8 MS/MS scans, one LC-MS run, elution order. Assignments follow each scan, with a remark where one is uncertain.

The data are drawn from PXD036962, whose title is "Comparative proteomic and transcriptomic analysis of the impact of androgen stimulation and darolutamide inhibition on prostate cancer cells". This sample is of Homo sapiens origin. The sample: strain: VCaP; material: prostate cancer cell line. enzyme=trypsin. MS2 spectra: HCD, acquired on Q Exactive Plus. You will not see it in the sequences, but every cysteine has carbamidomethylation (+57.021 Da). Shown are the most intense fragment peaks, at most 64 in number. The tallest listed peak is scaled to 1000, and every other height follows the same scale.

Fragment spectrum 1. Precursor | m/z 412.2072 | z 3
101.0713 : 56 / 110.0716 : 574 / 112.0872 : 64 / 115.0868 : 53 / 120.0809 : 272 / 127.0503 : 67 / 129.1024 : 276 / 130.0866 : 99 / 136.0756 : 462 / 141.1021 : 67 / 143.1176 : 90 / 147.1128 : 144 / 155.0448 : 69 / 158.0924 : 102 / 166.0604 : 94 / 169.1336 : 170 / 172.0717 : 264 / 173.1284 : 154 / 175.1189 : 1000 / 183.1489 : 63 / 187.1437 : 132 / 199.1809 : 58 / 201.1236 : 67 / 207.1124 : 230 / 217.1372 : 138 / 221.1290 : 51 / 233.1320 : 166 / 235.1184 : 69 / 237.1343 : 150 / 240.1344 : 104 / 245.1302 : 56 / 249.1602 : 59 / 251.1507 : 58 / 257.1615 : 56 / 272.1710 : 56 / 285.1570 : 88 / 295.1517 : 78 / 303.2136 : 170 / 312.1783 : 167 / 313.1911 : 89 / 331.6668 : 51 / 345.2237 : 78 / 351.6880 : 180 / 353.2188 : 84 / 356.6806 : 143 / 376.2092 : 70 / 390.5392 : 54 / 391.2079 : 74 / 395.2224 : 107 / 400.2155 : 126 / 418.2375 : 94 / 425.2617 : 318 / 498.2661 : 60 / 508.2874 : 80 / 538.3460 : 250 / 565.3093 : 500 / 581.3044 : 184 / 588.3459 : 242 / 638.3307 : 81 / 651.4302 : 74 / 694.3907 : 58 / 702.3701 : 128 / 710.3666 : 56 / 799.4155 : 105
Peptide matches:
- M[Oxidation]ISSPHGYGIR picked at isotope +1 (confidence 0.99)
Theoretical neutral mass: 1232.5972 Da
Cleavages seen: 6 of 10
Annotated peaks:
110.0716	Imm-H
112.0872	Imm-R-17
136.0756	Imm-Y
158.0924	y1-17
175.1189	y1
233.1320	a2
345.2237	y3
351.6880	y6^2
390.5392	precursor-64^3
400.2155	y7^2
508.2874	y4
565.3093	y5
702.3701	y6
799.4155	y7

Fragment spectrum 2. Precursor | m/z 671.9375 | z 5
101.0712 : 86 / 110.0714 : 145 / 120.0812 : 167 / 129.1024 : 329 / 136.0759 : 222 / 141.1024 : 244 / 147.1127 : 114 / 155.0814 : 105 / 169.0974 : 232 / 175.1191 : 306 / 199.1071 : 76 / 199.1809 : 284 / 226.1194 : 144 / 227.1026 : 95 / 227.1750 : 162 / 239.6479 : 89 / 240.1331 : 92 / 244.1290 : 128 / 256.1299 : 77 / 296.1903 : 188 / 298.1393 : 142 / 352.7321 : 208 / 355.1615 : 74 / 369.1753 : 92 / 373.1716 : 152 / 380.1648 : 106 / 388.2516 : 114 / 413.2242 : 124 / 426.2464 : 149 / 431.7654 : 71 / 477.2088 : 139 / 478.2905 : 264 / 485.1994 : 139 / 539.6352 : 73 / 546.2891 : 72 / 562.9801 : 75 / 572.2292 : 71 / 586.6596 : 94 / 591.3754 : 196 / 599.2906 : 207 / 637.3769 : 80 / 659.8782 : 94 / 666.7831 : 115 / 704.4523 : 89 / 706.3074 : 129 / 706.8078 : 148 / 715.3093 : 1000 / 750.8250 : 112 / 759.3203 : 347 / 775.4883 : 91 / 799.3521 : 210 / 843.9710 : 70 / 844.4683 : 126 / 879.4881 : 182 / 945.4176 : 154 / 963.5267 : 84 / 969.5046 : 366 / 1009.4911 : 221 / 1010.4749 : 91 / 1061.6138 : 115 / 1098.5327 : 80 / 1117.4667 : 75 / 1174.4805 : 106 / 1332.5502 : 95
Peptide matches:
- RLAHLLASAQKEPEAAAPAPGTGGDSVCGETHR picked at isotope +1 (confidence 0.99)
Theoretical neutral mass: 3353.6535 Da
Cleavages seen: 19 of 32
Annotated peaks:
101.0712	Imm-Q
110.0714	Imm-H
141.1024	int. AP-28
155.0814	int. PG
169.0974	int. AP
175.1191	y1
199.1071	int. EP-28
199.1809	int. LL-28
226.1194	int. APG
227.1026	int. EP
227.1750	int. LL
239.6479	b4^2
240.1331	int. AAP
256.1299	int. PGT
296.1903	b5^2
298.1393	int. PEA
352.7321	b6^2
369.1753	int. PEAA
380.1648	y6^2
388.2516	b7^2
413.2242	y3
431.7654	b8^2
477.2088	y14^3
478.2905	b4
485.1994	int. PGTGGD
562.9801	b16^3
586.6596	b17^3
591.3754	b5
599.2906	y5
659.8782	b12^2
666.7831	y13^2
704.4523	b6
706.3074	y14-18^2
706.8078	y14-17^2
715.3093	y14^2
750.8250	y15^2
759.3203	y6
775.4883	b7
799.3521	y16^2
843.9710	b16^2
844.4683	b16^2 13C
879.4881	b17^2
945.4176	y8
963.5267	b19^2
1061.6138	b10
1117.4667	y10
1174.4805	y11
1332.5502	y13

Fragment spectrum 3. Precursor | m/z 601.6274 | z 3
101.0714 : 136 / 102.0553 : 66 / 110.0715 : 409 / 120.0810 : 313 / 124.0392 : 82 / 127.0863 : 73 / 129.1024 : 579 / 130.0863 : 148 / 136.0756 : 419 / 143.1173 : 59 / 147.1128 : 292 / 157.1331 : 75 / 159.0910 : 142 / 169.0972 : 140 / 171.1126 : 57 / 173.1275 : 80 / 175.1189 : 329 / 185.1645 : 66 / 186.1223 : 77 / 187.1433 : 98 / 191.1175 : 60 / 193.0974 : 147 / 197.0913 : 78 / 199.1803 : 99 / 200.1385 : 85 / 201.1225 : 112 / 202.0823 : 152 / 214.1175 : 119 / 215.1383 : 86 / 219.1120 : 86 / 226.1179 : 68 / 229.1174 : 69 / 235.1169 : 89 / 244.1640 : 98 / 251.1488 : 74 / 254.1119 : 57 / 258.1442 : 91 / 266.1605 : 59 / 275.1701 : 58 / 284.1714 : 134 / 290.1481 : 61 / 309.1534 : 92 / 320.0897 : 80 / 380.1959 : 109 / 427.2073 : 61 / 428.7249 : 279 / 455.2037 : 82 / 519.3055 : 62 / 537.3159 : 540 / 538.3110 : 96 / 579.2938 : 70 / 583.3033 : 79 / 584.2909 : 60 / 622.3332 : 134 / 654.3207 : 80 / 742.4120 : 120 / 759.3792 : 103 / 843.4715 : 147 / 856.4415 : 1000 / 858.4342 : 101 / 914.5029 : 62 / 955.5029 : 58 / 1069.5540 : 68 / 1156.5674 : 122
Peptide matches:
- VNGM[Oxidation]DISNVPHNYAVR picked at isotope +1 (confidence 0.99)
Theoretical neutral mass: 1800.8577 Da
Cleavages seen: 8 of 15
Annotated peaks:
110.0715	Imm-H
136.0756	Imm-Y
175.1189	y1
186.1223	a2
197.0913	b2-17
214.1175	b2
254.1119	b3-17
320.0897	int. GM[Oxidation]D
380.1959	y6^2
428.7249	y7^2
622.3332	y5
759.3792	y6
856.4415	y7
955.5029	y8
1069.5540	y9
1156.5674	y10

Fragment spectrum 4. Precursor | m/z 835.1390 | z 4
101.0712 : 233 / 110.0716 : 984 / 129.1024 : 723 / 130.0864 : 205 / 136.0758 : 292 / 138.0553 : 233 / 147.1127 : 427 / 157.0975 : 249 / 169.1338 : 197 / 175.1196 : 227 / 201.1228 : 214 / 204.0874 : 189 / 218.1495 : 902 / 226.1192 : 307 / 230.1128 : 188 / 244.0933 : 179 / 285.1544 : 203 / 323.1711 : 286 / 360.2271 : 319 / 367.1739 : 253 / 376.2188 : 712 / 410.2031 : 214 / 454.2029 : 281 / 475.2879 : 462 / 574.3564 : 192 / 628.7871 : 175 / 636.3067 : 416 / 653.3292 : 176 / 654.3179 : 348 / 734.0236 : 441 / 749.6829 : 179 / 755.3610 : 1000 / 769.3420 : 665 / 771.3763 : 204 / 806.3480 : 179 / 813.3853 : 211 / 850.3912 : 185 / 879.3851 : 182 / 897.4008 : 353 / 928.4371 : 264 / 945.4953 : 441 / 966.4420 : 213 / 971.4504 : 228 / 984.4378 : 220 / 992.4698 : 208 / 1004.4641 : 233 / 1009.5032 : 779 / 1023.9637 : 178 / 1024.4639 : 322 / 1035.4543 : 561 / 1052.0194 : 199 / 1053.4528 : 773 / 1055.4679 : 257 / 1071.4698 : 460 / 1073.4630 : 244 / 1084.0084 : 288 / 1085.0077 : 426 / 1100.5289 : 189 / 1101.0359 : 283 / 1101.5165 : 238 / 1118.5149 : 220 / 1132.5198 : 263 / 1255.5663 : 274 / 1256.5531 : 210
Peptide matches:
- TQHSSLDQSSPPQSGVSTSYNHPVLGM[Oxidation]YDAK picked at isotope +3 (confidence 0.90)
Theoretical neutral mass: 3333.5208 Da
Cleavages seen: 14 of 30
Annotated peaks:
101.0712	Imm-Q
110.0716	Imm-H
129.1024	y1-18
130.0864	y1-17
136.0758	Imm-Y
147.1127	y1
157.0975	int. GV
201.1228	y2-17
218.1495	y2
226.1192	int. PQ
230.1128	b2
244.0933	int. DQ
323.1711	int. PPQ
367.1739	b3
410.2031	int. SPPQ
454.2029	b4
636.3067	b6-18
654.3179	b6
755.3610	y21^3
769.3420	b7
813.3853	y7
879.3851	b8-18
897.4008	b8
971.4504	y18^2
984.4378	b9
992.4698	y9-17
1009.5032	y9
1053.4528	b10-18
1071.4698	b10
1084.0084	y20^2
1100.5289	y21-64^2
1101.0359	y21-64^2 13C
1132.5198	y21^2

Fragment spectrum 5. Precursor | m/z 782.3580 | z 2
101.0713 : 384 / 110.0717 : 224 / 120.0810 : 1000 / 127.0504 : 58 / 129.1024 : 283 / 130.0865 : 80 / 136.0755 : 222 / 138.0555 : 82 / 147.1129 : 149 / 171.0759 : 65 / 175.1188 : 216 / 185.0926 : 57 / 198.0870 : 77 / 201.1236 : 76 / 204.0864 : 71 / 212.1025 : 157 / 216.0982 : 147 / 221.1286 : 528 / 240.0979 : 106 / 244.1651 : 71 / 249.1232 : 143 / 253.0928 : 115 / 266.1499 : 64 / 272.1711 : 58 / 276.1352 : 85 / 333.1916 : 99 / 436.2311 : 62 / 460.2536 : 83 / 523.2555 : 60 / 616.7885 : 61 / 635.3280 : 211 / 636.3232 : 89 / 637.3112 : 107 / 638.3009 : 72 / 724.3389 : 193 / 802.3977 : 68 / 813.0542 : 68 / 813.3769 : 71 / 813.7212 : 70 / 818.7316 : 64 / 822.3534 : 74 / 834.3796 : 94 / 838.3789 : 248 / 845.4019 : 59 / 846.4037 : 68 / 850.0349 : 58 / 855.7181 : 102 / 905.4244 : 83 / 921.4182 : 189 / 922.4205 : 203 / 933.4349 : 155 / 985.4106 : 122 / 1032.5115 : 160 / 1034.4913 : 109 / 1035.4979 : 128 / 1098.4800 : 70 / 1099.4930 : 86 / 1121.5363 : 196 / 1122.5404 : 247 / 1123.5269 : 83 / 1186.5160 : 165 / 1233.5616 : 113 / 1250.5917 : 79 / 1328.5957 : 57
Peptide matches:
- TFQSLM[Oxidation]NSNSNFR picked at isotope +2 (confidence 0.98)
Theoretical neutral mass: 1560.6991 Da
Cleavages seen: 9 of 12
Annotated peaks:
101.0713	Imm-Q
120.0810	Imm-F
175.1188	y1
221.1286	a2
249.1232	b2
436.2311	y3
523.2555	y4
637.3112	y5
724.3389	b6
838.3789	b7
921.4182	y8-64
922.4205	y8-64 13C
985.4106	y8
1098.4800	y9
1099.4930	y9 13C
1121.5363	y10-64
1122.5404	y10-64 13C

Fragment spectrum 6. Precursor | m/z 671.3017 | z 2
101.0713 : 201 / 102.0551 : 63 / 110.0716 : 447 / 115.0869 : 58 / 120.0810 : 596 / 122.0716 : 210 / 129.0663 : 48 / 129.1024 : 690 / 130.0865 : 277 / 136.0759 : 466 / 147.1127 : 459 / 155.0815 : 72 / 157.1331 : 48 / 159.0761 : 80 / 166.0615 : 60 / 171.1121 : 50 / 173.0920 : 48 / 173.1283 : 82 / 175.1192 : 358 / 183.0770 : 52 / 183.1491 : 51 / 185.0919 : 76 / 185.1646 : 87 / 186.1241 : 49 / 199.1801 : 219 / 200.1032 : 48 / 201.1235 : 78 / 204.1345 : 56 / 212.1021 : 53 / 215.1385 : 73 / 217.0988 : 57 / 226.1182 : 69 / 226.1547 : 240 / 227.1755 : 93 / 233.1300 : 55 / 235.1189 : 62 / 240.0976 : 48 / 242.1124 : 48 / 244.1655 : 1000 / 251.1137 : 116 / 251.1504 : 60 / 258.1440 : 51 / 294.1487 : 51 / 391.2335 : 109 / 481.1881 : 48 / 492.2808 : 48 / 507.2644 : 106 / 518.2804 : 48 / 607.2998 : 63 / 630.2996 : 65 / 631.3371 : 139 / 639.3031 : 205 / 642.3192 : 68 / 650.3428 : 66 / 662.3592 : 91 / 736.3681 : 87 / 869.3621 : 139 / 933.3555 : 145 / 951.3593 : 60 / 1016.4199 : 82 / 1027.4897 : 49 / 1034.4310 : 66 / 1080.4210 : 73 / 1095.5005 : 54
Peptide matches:
- [Formyl]-HTMM[Oxidation]FSATFPK (confidence 0.45)
- [Formyl]-HTM[Oxidation]MFSATFPK (confidence 0.35)
The doubt is over which residue is modified.
Annotated peaks, taking the likeliest candidate:
110.0716	Imm-H
120.0810	Imm-F
129.1024	y1-18
130.0865	y1-17
147.1127	y1
166.0615	b1
226.1547	y2-18
244.1655	y2
391.2335	y3
481.1881	b4-64
492.2808	y4
639.3031	precursor-64^2
933.3555	b8-18
1080.4210	b9-18

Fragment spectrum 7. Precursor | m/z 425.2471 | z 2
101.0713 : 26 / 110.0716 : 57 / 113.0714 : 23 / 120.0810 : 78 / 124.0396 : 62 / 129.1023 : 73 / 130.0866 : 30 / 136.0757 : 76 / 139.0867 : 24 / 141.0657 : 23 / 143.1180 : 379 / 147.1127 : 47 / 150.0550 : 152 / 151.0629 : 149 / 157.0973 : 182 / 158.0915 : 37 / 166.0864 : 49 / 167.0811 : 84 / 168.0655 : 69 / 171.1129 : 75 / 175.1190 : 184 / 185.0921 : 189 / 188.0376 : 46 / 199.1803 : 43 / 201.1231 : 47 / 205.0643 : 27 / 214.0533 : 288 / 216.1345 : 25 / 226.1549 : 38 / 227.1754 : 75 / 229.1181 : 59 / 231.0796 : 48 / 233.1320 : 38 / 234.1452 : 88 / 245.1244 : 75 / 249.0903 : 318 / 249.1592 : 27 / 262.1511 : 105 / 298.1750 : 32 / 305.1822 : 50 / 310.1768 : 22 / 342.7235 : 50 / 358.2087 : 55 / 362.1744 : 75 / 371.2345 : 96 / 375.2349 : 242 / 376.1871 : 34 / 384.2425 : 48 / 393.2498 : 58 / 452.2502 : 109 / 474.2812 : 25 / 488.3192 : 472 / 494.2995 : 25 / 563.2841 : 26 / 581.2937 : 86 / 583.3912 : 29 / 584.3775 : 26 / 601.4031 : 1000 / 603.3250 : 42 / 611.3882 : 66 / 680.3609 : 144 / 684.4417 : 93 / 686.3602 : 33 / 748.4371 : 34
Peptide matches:
- TM[Oxidation]LLLSR (confidence 0.99)
Theoretical neutral mass: 848.4790 Da
Mass error: +0.8 ppm
Cleavages seen: 6 of 6
Annotated peaks:
158.0915	y1-17
175.1190	y1
185.0921	b2-64
199.1803	int. LL-28
201.1231	int. LS
227.1754	int. LL
231.0796	b2-18
245.1244	y2-17
249.0903	b2
262.1511	y2
298.1750	b3-64
358.2087	y3-17
362.1744	b3
375.2349	y3
393.2498	precursor-64^2
488.3192	y4
583.3912	y5-18
584.3775	y5-17
601.4031	y5
684.4417	y6-64
748.4371	y6

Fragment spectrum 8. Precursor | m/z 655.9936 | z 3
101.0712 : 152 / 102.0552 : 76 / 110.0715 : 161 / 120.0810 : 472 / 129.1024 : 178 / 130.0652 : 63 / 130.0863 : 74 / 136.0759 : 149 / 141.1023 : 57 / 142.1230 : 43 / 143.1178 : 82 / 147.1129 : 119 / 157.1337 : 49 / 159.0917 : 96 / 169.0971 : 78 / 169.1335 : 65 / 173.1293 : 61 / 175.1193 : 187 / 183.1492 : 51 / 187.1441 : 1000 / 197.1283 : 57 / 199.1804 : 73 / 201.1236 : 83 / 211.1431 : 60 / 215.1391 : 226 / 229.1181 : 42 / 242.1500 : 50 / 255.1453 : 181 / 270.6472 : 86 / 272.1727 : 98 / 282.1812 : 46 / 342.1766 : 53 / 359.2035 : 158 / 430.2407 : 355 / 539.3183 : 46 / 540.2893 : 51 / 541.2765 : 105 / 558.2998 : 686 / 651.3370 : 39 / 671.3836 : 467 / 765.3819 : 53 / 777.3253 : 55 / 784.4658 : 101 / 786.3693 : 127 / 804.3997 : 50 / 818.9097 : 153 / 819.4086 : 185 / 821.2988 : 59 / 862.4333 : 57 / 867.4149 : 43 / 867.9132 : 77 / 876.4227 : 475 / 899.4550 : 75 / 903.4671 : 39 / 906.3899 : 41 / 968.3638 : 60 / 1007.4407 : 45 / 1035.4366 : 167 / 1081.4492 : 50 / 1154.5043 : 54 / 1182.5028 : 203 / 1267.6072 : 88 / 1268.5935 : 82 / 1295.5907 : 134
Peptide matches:
- TLDSW[Dioxidation]RDEFLIQASPR (confidence 0.85)
Theoretical neutral mass: 1964.9592 Da
Mass error: -0.1 ppm
Cleavages seen: 11 of 15
Annotated peaks:
101.0712	Imm-Q
102.0552	Imm-E
120.0810	Imm-F
159.0917	Imm-W
175.1193	y1
187.1441	a2
197.1283	b2-18
201.1236	int. LD-28
215.1391	b2
229.1181	int. LD
242.1500	int. IQ
255.1453	y2-17
270.6472	y5-18^2
272.1727	y2
342.1766	y3-17
359.2035	y3
430.2407	y4
540.2893	y5-18
541.2765	y5-17
558.2998	y5
671.3836	y6
784.4658	y7
818.9097	y13^2
819.4086	y13^2 13C
867.4149	y14-18^2
867.9132	y14-17^2
876.4227	y14^2
906.3899	b7
1007.4407	a8
1035.4366	b8
1154.5043	a9
1182.5028	b9
1295.5907	b10